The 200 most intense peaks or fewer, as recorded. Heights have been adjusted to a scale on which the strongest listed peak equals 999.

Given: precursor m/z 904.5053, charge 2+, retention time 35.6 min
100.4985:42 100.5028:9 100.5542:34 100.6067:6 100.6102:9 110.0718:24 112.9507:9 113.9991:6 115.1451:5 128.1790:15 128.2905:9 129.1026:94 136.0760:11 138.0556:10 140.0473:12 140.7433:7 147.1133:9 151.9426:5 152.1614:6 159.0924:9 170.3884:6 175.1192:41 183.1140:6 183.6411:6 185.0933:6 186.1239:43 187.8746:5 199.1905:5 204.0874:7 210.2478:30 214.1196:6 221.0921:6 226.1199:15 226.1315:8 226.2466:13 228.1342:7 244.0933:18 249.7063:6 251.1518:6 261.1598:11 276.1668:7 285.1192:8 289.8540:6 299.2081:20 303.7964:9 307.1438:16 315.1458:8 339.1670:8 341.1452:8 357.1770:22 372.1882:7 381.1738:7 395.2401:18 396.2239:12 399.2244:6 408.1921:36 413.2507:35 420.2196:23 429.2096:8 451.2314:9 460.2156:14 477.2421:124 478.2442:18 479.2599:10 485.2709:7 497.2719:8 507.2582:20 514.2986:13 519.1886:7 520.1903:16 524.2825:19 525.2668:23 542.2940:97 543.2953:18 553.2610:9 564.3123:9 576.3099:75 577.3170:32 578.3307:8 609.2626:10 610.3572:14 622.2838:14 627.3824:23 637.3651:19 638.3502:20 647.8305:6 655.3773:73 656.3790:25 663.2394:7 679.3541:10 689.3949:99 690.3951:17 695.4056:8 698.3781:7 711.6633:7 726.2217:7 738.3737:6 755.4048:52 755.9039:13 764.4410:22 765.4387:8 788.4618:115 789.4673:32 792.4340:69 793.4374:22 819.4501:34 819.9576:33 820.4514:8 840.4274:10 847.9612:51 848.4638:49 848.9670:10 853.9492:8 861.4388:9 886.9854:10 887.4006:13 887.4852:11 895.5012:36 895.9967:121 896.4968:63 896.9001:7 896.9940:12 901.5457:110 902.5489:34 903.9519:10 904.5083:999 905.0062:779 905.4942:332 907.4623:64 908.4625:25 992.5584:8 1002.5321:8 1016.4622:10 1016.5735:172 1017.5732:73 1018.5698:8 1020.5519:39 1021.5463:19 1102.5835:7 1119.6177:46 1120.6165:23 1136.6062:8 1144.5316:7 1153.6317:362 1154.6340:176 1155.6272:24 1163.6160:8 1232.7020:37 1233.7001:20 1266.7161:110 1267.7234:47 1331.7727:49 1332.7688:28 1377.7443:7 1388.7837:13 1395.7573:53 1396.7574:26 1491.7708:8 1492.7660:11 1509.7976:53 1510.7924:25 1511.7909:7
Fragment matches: 175.12 y1 +R, 276.17 y2 +T, 420.22 y4 +GS, 477.24 y5 +G, 576.31 y6 +V, 689.39 y7 +L, 788.46 y8 +V, 901.55 y9 +I, 1016.57 y10 +D, 1153.63 y11 +H, 1266.72 y12 +I, 1395.76 y13 +E, 698.38 y13(2+), 1509.80 y14 +N, 755.40 y14(2+), 819.45 y15(2+) +K, 847.96 y16(2+) +G, 299.21 b3 +LGK, 413.25 b4 +N, 542.29 b5 +E, 655.38 b6 +I, 792.43 b7 +H, 907.46 b8 +D, 1020.55 b9 +I, 1119.62 b10 +V, 1232.70 b11 +L, 1331.77 b12 +V, 1388.78 b13 +G, 460.22 y5-NH3, 1136.61 y11-NH3, 1377.74 y13-H2O, 1492.77 y14-NH3, 395.24 b4-H2O, 396.22 b4-NH3, 524.28 b5-H2O, 525.27 b5-NH3, 637.37 b6-H2O, 638.35 b6-NH3, 1002.53 b9-H2O, 1102.58 b10-NH3, 514.30 a5, 627.38 a6, 764.44 a7, 992.56 a9, 895.50 parent-H2O(2+), 896.00 parent-NH3(2+), 904.51 parent(2+), 186.12 GK internal, 214.12 VGG internal, 244.09 NE internal, 251.15 IH internal, 339.17 NEI-H2O internal, 357.18 NEI internal, 372.19 KNE internal, 429.21 GKNE internal, 479.26 IHDI internal, 485.27 KNEI internal, 110.07 immonium H, 478.24 y5 13C, 543.30 b5 13C, 577.32 y6 13C, 656.38 b6 13C, 690.40 y7 13C, 755.90 y14(2+) 13C, 765.44 a7 13C, 789.47 y8 13C, 793.44 b7 13C, 819.96 y15(2+) 13C, 848.46 y16(2+) 13C, 848.97 y16(2+) 13C2, 896.50 parent-NH3(2+) 13C, 896.99 parent-NH3(2+) 13C2, 902.55 y9 13C, 905.01 parent(2+) 13C, 908.46 b8 13C, 1017.57 y10 13C, 1018.57 y10 13C2, 1021.55 b9 13C, 1120.62 b10 13C, 1154.63 y11 13C, 1155.63 y11 13C2, 1233.70 b11 13C, 1267.72 y12 13C, 1332.77 b12 13C, 1396.76 y13 13C, 1510.79 y14 13C, 1511.79 y14 13C2
Assignment: LGKNEIHDIVLVGGSTR, probability 0.99
PTMs: none; Chemical formula: C78H134N24O25; Monoisotopic mass: 1806.9952 Da; Precursor error: +0.5 ppm; Bond coverage: 15 of 16; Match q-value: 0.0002; Order not fixed by the main ion series: G14-S15

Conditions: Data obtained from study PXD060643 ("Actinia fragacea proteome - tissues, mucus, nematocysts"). The material is from Actinia fragacea. The sample: extract: SDT buffer protein extract, trypsin digest. Peptides were generated by digestion with trypsin. Spectra were recorded on Q Exactive HF using HCD fragmentation.